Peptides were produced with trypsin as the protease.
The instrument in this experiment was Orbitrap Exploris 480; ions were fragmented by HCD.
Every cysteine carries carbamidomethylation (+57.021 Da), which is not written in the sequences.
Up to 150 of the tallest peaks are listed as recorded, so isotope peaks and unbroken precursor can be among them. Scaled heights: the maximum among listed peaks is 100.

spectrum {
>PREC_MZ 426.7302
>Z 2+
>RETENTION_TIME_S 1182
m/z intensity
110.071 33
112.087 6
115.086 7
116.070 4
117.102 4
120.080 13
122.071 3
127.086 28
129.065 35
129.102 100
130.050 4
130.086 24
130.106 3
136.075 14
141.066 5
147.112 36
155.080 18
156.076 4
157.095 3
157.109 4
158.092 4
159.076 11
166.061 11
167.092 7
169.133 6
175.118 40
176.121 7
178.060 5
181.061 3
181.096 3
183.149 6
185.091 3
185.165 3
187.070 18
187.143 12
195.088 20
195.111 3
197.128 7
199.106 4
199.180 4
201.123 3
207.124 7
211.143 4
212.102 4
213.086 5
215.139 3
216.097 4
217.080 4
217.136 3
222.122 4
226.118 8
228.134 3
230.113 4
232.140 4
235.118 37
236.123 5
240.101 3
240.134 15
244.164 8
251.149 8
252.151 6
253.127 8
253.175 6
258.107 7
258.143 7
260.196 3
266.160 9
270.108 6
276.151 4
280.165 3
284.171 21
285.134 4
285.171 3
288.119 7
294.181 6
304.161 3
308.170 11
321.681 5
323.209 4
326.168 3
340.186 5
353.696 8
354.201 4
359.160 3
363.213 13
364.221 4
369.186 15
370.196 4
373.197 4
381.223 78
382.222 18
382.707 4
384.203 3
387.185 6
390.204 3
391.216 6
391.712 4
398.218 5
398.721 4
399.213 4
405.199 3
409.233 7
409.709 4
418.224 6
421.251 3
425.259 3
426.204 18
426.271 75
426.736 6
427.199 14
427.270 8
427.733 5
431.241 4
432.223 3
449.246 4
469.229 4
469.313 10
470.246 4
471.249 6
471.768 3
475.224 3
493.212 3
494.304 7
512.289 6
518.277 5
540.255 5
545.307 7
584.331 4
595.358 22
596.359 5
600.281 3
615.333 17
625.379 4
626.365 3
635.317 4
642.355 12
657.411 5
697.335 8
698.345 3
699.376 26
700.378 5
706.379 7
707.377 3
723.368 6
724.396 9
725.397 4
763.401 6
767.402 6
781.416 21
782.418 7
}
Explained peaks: 147.112 y1 | 284.171 y2 | 381.223 y3 | 494.304 y4 | 595.358 y5 | 724.396 y6 | 781.416 y7 | 391.216 y7++ | 129.065 b2 | 258.107 b3 | 129.102 y1-H2O | 130.086 y1-NH3 | 266.160 y2-H2O | 363.213 y3-H2O | 706.379 y6-H2O | 353.696 y6-H2O++ | 763.401 y7-H2O | 230.113 a3 | 270.108 internal GET-H2O | 288.119 internal GET | 449.246 internal TLPH | 110.071 imm. H | 130.106 y1-H2O 13C | 285.171 y2 13C | 354.201 y6-H2O++ 13C | 382.222 y3 13C | 596.359 y5 13C | 707.377 y6-H2O 13C | 725.397 y6 13C | 782.418 y7 13C
Call: AGETLPHK, 99%
Modifications: none
Chemical formula: C37H61N11O12
Theoretical neutral mass: 851.4501 Da
Matched intensity: 36%
Bond coverage: 7 of 7
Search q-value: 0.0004
Precursor neutral mass: 851.446 Da